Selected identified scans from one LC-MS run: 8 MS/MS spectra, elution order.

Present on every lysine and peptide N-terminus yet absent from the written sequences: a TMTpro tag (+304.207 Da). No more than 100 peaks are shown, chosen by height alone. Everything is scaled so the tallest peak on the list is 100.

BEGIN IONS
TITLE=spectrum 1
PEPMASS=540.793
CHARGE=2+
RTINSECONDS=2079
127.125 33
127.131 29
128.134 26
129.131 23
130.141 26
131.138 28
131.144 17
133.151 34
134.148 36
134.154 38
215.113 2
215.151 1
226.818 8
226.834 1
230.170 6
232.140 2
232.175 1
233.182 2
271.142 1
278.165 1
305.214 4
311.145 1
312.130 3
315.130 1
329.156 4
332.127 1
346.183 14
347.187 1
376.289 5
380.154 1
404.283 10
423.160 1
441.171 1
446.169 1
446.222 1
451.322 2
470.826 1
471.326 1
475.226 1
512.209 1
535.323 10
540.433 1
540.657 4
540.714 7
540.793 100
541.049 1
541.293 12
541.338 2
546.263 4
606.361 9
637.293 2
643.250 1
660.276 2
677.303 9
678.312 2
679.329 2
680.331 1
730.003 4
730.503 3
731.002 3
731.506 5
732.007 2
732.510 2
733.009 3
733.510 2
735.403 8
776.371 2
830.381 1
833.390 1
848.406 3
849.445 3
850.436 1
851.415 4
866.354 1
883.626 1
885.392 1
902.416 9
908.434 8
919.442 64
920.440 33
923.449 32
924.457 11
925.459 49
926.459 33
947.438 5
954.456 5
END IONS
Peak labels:
232.140  y2
346.183  y3
475.226  y4
546.263  y5
677.303  y6
404.283  b1
535.323  b2
606.361  b3
735.403  b4
849.445  b5
215.113  y2-NH3
329.156  y3-NH3
660.276  y6-NH3
376.289  a1
540.793  prec^2+
315.130  int. AEN
332.127  int. MAE
446.169  int. MAEN
305.214  whole tag
127.125  tag reporter
127.131  tag reporter
128.134  tag reporter
129.131  tag reporter
130.141  tag reporter
131.138  tag reporter
131.144  tag reporter
133.151  tag reporter
134.148  tag reporter
134.154  tag reporter
347.187  y3 isotope
541.293  prec^2+ isotope
678.312  y6 isotope
Putative peptide: VMAENGR
Confidence: confident
Chemical formula: C38[13C]7H78N12[15N]2O14S | Share of listed intensity explained: 59% | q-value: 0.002

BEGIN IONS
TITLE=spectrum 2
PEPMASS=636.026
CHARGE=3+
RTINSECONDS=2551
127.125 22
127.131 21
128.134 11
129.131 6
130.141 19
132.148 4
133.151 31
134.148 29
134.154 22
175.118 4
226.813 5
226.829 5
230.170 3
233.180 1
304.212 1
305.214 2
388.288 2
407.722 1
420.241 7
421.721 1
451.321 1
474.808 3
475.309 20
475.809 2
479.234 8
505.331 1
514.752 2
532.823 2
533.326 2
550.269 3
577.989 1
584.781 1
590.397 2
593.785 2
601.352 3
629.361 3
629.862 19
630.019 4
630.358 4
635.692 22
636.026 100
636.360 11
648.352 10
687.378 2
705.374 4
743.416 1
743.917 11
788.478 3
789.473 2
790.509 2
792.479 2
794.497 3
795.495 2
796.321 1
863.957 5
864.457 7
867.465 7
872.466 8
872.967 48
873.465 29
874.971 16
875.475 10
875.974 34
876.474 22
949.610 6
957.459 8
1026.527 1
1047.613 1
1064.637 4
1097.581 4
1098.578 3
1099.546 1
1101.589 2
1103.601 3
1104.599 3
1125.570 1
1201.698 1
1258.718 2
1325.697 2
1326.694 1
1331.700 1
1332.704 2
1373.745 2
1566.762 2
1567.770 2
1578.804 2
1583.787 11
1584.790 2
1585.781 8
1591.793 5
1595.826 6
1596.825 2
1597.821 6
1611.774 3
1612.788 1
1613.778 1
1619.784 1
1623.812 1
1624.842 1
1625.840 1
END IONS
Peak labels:
175.118  y1
304.212  y2^2+
949.610  y6
475.309  y6^2+
1064.637  y7
532.823  y7^2+
1201.698  y8
601.352  y8^2+
1258.718  y9
629.862  y9^2+
1373.745  y10
687.378  y10^2+
743.917  y11^2+
420.241  b1
648.352  b3
705.374  b4
421.721  b5^2+
957.459  b6
479.234  b6^2+
514.752  b7^2+
550.269  b8^2+
593.785  b9^2+
590.397  y2-NH3
790.509  y4-NH3
1047.613  y7-NH3
584.781  b9-H2O^2+
505.331  a2
630.019  prec-H2O^3+
636.026  prec^3+
305.214  whole tag
127.125  tag reporter
127.131  tag reporter
128.134  tag reporter
129.131  tag reporter
130.141  tag reporter
132.148  tag reporter
133.151  tag reporter
134.148  tag reporter
134.154  tag reporter
475.809  y6^2+ isotope
533.326  y7^2+ isotope
630.358  prec-H2O^3+ isotope
636.360  prec^3+ isotope
Putative peptide: DIDGHDAASIKR
Confidence: confident
Chemical formula: C69[13C]14H138N20[15N]4O26 | Share of listed intensity explained: 56% | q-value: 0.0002

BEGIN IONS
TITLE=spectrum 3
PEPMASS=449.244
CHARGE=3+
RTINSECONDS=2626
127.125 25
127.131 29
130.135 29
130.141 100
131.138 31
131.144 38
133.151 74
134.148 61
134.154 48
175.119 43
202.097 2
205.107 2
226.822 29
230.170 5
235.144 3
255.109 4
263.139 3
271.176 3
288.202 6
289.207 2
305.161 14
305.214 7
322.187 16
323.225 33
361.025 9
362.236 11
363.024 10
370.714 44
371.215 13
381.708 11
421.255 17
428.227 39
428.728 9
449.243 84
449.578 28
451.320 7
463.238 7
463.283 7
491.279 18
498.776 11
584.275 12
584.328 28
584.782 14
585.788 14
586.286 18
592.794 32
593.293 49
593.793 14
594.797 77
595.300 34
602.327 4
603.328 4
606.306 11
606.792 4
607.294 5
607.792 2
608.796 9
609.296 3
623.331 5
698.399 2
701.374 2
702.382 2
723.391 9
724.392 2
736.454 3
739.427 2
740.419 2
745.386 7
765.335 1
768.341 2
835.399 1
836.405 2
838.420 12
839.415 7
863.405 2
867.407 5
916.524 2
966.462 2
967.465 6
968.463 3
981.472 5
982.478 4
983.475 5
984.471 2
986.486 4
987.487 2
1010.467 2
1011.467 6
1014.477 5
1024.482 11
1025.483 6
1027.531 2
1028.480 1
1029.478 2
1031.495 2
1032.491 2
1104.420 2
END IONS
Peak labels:
175.119  y1
322.187  y2
421.255  y3
740.419  y5
370.714  y5^2+
428.227  y6^2+
362.236  b1
491.279  b2
606.306  b3
381.708  b4^2+
463.238  b5^2+
305.161  y2-NH3
723.391  y5-NH3
838.420  y6-NH3
967.465  y7-NH3
745.386  b4-NH3
463.283  a2
449.243  prec^3+
235.144  int. YV-CO
263.139  int. YV
305.214  whole tag
127.125  tag reporter
127.131  tag reporter
130.135  tag reporter
130.141  tag reporter
131.138  tag reporter
131.144  tag reporter
133.151  tag reporter
134.148  tag reporter
134.154  tag reporter
371.215  y5^2+ isotope
428.728  y6^2+ isotope
449.578  prec^3+ isotope
724.392  y5-NH3 isotope
968.463  y7-NH3 isotope
Putative peptide: GEDRYVFR
Confidence: confident
Chemical formula: C54[13C]7H93N15[15N]2O17 | Share of listed intensity explained: 61% | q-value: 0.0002

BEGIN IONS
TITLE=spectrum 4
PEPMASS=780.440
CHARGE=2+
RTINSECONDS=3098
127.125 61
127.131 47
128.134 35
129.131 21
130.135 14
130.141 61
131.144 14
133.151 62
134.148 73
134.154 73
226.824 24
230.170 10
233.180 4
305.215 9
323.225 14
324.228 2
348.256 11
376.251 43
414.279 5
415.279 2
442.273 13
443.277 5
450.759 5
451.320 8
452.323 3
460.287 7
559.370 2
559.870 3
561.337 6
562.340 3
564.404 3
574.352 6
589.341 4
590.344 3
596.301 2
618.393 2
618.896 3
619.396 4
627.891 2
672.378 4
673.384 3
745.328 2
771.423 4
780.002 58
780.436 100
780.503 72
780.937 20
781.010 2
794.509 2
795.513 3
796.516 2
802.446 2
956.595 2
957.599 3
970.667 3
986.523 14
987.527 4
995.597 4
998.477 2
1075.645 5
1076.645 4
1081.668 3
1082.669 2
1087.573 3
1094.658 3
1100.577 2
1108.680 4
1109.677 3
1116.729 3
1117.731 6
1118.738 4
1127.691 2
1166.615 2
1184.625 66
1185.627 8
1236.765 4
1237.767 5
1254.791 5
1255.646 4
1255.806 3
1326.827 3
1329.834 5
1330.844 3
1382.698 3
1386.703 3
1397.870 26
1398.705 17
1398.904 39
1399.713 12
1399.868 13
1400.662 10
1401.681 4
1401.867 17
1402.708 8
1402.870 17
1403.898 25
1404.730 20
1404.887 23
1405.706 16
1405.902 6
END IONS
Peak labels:
460.287  y4
802.446  y8
986.523  y10
1087.573  y11
1184.625  y12
376.251  b1
574.352  b3
442.273  y4-H2O
1166.615  y12-H2O
348.256  a1
780.436  prec^2+
305.215  whole tag
127.125  tag reporter
127.131  tag reporter
128.134  tag reporter
129.131  tag reporter
130.135  tag reporter
130.141  tag reporter
131.144  tag reporter
133.151  tag reporter
134.148  tag reporter
134.154  tag reporter
443.277  y4-H2O isotope
780.937  prec^2+ isotope
987.527  y10 isotope
1185.627  y12 isotope
Putative peptide: APTPSAAAEVVSR
Confidence: confident
Chemical formula: C61[13C]7H115N17[15N]2O22 | Share of listed intensity explained: 56% | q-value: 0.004

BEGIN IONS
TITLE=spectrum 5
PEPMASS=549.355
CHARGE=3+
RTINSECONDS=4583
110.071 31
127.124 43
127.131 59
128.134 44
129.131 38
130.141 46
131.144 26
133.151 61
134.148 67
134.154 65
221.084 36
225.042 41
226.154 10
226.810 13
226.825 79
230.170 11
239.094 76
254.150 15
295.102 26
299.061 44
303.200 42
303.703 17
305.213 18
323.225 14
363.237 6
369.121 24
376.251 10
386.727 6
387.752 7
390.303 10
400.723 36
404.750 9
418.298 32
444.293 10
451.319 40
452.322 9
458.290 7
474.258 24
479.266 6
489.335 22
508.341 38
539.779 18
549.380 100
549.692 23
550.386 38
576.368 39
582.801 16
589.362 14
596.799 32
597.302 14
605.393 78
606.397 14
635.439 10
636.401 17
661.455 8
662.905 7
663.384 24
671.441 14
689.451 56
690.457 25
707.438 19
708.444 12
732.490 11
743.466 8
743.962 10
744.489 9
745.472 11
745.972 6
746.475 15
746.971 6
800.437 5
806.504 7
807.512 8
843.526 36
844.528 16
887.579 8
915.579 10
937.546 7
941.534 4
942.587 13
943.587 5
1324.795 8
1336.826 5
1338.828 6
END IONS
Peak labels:
451.319  y1
508.341  y2
605.393  y3
303.200  y3^2+
418.298  b1
489.335  b2
576.368  b3
689.451  b4
843.526  b6
942.587  b7
671.441  b4-H2O
390.303  a1
661.455  a4
254.150  int. PGV
305.213  whole tag
127.124  tag reporter
127.131  tag reporter
128.134  tag reporter
129.131  tag reporter
130.141  tag reporter
131.144  tag reporter
133.151  tag reporter
134.148  tag reporter
134.154  tag reporter
303.703  y3^2+ isotope
452.322  y1 isotope
606.397  y3 isotope
690.457  b4 isotope
844.528  b6 isotope
943.587  b7 isotope
Putative peptide: LASLPGVVPGK
Confidence: confident
Chemical formula: C64[13C]14H134N14[15N]4O19 | Share of listed intensity explained: 49% | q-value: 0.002

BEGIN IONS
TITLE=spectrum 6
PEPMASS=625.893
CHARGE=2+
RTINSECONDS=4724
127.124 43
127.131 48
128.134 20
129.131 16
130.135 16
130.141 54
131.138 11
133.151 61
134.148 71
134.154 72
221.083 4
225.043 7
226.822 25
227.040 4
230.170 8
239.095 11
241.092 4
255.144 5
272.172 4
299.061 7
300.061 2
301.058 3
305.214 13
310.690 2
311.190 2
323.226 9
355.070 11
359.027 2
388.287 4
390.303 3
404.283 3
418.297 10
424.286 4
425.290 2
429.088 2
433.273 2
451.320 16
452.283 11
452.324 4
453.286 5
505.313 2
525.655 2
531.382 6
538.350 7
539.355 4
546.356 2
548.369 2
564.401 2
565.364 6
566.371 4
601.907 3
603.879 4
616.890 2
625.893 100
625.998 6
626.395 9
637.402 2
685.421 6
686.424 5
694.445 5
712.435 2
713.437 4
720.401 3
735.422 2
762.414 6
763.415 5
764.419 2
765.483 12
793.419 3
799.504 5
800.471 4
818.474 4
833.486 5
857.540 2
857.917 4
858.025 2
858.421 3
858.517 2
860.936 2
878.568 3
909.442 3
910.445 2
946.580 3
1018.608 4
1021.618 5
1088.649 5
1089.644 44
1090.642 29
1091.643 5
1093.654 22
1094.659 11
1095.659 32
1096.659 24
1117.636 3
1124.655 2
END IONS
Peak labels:
272.172  y2
720.401  y6
833.486  y7
418.297  b1
531.382  b2
694.445  b3
765.483  b4
878.568  b5
255.144  y2-NH3
390.303  a1
616.890  prec-H2O^2+
625.893  prec^2+
305.214  whole tag
127.124  tag reporter
127.131  tag reporter
128.134  tag reporter
129.131  tag reporter
130.135  tag reporter
130.141  tag reporter
131.138  tag reporter
133.151  tag reporter
134.148  tag reporter
134.154  tag reporter
626.395  prec^2+ isotope
Putative peptide: LLYAITPR
Confidence: fairly confident
Chemical formula: C53[13C]7H100N12[15N]2O14 | Share of listed intensity explained: 57% | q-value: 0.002

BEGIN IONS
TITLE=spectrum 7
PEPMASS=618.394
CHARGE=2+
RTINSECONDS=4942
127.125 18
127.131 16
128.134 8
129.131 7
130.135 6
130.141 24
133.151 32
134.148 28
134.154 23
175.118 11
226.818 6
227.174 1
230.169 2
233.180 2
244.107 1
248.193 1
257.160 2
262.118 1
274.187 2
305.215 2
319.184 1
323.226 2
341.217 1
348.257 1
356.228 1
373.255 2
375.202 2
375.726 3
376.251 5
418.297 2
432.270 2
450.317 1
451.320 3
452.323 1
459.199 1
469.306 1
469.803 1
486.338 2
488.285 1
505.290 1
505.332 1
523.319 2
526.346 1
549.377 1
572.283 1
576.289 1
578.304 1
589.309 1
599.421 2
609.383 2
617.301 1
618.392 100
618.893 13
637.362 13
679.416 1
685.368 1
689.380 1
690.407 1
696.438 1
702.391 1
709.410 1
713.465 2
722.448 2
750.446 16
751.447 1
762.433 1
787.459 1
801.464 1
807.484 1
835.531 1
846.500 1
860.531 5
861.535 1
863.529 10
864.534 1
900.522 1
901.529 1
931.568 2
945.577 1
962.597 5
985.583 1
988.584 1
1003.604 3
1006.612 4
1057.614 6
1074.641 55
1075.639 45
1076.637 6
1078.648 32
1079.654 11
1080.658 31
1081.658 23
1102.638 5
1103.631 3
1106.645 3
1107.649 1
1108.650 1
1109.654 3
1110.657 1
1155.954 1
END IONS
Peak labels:
175.118  y1
274.187  y2
373.255  y3
486.338  y4
599.421  y5
713.465  y6
860.531  y7
376.251  b1
523.319  b2
637.362  b3
750.446  b4
863.529  b5
962.597  b6
257.160  y2-NH3
356.228  y3-NH3
696.438  y6-NH3
846.500  b5-NH3
945.577  b6-NH3
348.257  a1
722.448  a4
835.531  a5
609.383  prec-H2O^2+
618.392  prec^2+
341.217  int. NLL
375.202  int. FNL
488.285  int. FNLL
305.215  whole tag
127.125  tag reporter
127.131  tag reporter
128.134  tag reporter
129.131  tag reporter
130.135  tag reporter
130.141  tag reporter
133.151  tag reporter
134.148  tag reporter
134.154  tag reporter
618.893  prec^2+ isotope
751.447  b4 isotope
861.535  y7 isotope
864.534  b5 isotope
Putative peptide: AFNLLVVR
Confidence: confident
Chemical formula: C52[13C]7H99N13[15N]2O13 | Share of listed intensity explained: 57% | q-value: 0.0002

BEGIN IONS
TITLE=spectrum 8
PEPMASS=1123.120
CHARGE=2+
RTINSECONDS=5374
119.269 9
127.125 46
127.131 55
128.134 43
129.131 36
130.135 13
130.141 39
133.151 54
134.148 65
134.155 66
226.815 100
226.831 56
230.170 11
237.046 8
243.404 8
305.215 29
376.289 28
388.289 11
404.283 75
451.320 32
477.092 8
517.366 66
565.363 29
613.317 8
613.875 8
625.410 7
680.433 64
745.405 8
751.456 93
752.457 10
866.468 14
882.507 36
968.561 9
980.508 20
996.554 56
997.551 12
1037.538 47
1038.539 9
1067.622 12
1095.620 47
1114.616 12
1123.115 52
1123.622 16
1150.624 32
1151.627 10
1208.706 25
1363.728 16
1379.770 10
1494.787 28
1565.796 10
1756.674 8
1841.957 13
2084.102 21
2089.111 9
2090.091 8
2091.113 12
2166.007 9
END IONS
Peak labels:
451.320  y1
565.363  y2
866.468  y4
980.508  y5
1037.538  y6
1150.624  y7
1363.728  y9
1565.796  y11
1841.957  y13
404.283  b1
517.366  b2
680.433  b3
882.507  b5
996.554  b6
1095.620  b7
1208.706  b8
1379.770  b10
1494.787  b11
376.289  a1
968.561  a6
1067.622  a7
1114.616  prec-NH3^2+
1123.115  prec^2+
305.215  whole tag
127.125  tag reporter
127.131  tag reporter
128.134  tag reporter
129.131  tag reporter
130.135  tag reporter
130.141  tag reporter
133.151  tag reporter
134.148  tag reporter
134.155  tag reporter
997.551  b6 isotope
1038.539  y6 isotope
1123.622  prec^2+ isotope
1151.627  y7 isotope
Putative peptide: VLYAMNVLGNDWNK
Confidence: confident
Chemical formula: C90[13C]14H163N21[15N]4O27S | Share of listed intensity explained: 75% | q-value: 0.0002

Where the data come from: For digestion, trypsin was used. The spectra were recorded on Orbitrap Fusion Lumos.